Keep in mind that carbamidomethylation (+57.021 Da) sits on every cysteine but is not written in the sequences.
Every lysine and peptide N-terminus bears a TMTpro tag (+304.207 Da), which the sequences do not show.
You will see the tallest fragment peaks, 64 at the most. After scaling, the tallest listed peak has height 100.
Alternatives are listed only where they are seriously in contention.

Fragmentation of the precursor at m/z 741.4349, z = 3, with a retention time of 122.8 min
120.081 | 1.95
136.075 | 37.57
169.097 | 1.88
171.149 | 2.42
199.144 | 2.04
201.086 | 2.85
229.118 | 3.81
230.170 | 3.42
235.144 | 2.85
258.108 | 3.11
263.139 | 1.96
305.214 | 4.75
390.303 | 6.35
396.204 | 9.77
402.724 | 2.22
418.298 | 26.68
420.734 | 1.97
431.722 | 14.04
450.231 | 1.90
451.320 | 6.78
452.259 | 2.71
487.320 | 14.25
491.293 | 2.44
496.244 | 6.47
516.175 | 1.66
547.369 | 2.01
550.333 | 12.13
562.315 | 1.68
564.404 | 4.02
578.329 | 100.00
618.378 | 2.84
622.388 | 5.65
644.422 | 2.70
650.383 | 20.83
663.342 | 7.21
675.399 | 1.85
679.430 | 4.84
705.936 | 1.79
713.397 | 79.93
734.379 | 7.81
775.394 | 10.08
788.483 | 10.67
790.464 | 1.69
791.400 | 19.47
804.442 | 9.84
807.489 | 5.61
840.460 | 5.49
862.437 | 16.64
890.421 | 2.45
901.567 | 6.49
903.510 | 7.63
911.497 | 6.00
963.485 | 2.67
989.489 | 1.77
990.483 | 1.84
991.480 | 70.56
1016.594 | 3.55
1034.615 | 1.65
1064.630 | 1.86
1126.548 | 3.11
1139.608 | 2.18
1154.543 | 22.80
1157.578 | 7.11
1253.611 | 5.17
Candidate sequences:
1. QELEVLTANIQDLK [0.90]
PTMs: only the fixed ones; Chemical formula: C86[13C]14H170N20[15N]4O31; Theoretical neutral mass: 2221.2815 Da; Backbone bonds with an ion: 10 of 13; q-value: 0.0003; Source protein: Kinetochore protein Spc25 (SPC25, Q9HBM1); Observed mass: 2221.283 Da; Order taken from the database: Q1-E2, T7-A8, N9-I10
Assignments:
120.081 | 1.95 (?)
136.075 | 37.57 (?)
169.097 | 1.88 (?)
171.149 | 2.42 (?)
199.144 | 2.04 (?)
201.086 | 2.85 (?)
229.118 | 3.81 (?)
230.170 | 3.42 (?)
235.144 | 2.85 (?)
258.108 | 3.11 (?)
263.139 | 1.96 (?)
305.214 | 4.75 (cleaved tag)
390.303 | 6.35 (?)
396.204 | 9.77 (?)
402.724 | 2.22 (?)
418.298 | 26.68 (?)
420.734 | 1.97 (?)
431.722 | 14.04 (?)
450.231 | 1.90 (?)
451.320 | 6.78 (y1)
452.259 | 2.71 (?)
487.320 | 14.25 (?)
491.293 | 2.44 (?)
496.244 | 6.47 (?)
516.175 | 1.66 (?)
547.369 | 2.01 (?)
550.333 | 12.13 (?)
562.315 | 1.68 (b2)
564.404 | 4.02 (y2)
578.329 | 100.00 (?)
618.378 | 2.84 (?)
622.388 | 5.65 (?)
644.422 | 2.70 (?)
650.383 | 20.83 (?)
663.342 | 7.21 (?)
675.399 | 1.85 (b3)
679.430 | 4.84 (y3)
705.936 | 1.79 (?)
713.397 | 79.93 (?)
734.379 | 7.81 (?)
775.394 | 10.08 (?)
788.483 | 10.67 (?)
790.464 | 1.69 (y4-NH3)
791.400 | 19.47 (?)
804.442 | 9.84 (b4)
807.489 | 5.61 (y4)
840.460 | 5.49 (?)
862.437 | 16.64 (?)
890.421 | 2.45 (?)
901.567 | 6.49 (?)
903.510 | 7.63 (b5)
911.497 | 6.00 (?)
963.485 | 2.67 (?)
989.489 | 1.77 (?)
990.483 | 1.84 (?)
991.480 | 70.56 (?)
1016.594 | 3.55 (b6)
1034.615 | 1.65 (y6)
1064.630 | 1.86 (?)
1126.548 | 3.11 (?)
1139.608 | 2.18 (?)
1154.543 | 22.80 (?)
1157.578 | 7.11 (?)
1253.611 | 5.17 (?)

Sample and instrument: organism=Homo sapiens. Sample details: strain: GSC456; material: glioblastoma stem cells; health: glioblastoma; fraction: 04. Proteins were proteolysed with trypsin. MS/MS on Orbitrap Fusion Lumos, fragmentation by HCD.